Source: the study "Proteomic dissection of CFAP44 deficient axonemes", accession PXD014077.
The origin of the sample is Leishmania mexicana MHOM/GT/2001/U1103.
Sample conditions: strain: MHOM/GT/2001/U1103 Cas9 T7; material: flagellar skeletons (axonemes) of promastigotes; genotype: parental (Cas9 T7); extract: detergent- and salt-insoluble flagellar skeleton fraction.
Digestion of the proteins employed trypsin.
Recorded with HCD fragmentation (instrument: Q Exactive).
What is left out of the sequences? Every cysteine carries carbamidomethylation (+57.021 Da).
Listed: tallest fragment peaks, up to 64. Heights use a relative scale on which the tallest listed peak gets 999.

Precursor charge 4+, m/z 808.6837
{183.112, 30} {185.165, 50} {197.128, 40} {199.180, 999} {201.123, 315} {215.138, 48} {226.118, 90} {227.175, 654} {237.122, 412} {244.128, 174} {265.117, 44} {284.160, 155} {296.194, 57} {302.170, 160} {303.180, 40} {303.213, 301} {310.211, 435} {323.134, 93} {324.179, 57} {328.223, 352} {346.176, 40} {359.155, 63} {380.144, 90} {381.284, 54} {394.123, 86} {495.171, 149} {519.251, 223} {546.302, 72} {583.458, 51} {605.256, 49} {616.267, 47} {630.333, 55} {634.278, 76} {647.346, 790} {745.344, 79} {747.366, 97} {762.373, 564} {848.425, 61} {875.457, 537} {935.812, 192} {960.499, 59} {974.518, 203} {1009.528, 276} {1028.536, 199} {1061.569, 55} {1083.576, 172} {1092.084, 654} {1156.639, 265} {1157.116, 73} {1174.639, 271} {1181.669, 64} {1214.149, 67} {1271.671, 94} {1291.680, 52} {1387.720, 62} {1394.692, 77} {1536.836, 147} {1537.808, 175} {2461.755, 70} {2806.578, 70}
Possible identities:
  LLTVTYDDKPTETVRLPDSLVLDTQDRK (prob. 0.90)
Molecular formula: C141H235N37O49 | Monoisotopic mass: 3230.7034 Da | Error: +0.7 ppm | Matched intensity: 77% | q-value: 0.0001 | Taxon: Leishmania mexicana
Explained peaks:
* 199.180 = a2
* 647.346 = y5
* 227.175 = b2
* 1092.084 = y19++
* 762.373 = y6
* 875.457 = y7
* 310.211 = b3-H2O
* 237.122 = int. TY-CO
* 328.223 = b3
* 201.123 = int. TV
* 303.213 = y2
* 1174.639 = y10
* 1156.639 = y10-H2O
* 974.518 = y8
* 935.812 = y24+++
* 244.128 = int. DK
* 1083.576 = y19-NH3++
* 302.170 = int. TVT
* 284.160 = int. TVT-H2O
* 495.171 = int. TYDD
* 380.144 = int. TYD
* 394.123 = int. YDD
* 745.344 = y6-NH3
* 1394.692 = y24-NH3++
* 546.302 = y4
* 359.155 = int. DDK
* 324.179 = y5++
* 215.138 = int. LT
* 265.117 = int. TY
* 197.128 = int. LT-H2O
* 183.112 = int. TV-H2O